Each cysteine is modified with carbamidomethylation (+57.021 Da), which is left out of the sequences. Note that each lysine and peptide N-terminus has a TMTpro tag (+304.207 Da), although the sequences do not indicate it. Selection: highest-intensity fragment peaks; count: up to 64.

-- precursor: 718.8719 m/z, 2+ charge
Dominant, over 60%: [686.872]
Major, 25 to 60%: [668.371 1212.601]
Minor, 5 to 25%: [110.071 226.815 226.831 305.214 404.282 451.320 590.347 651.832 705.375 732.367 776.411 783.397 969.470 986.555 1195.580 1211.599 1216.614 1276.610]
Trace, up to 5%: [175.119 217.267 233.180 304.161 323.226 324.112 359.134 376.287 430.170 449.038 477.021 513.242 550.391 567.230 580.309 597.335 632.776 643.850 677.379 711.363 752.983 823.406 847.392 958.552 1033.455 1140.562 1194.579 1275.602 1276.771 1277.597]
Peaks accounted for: y1 +R 175.119; y2 +E 304.161; y6 732.367; y7 +D 847.392; y9 +AD 1033.455; b1 +V 404.282; b3 +AD 590.347; b4 +D 705.375; b5 +A 776.411; b7 +PL 986.555; y5-CH4SO 597.335; y6-CH4SO 668.371; y7-CH4SO 783.397; a1 376.287; a4 677.379; a7 958.552; precursor-CH4SO^2 686.872; whole tag 305.214
Rank 1: VADDAPLM(+15.99)ER - 0.99
Formula: C54[13C]7H102N14[15N]2O21S
Matched intensity: 54%
Cleavages seen: 7 of 9
Precursor neutral mass: 1435.729 Da

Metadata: enzyme=trypsin. Acquisition instrument: Orbitrap Fusion Lumos.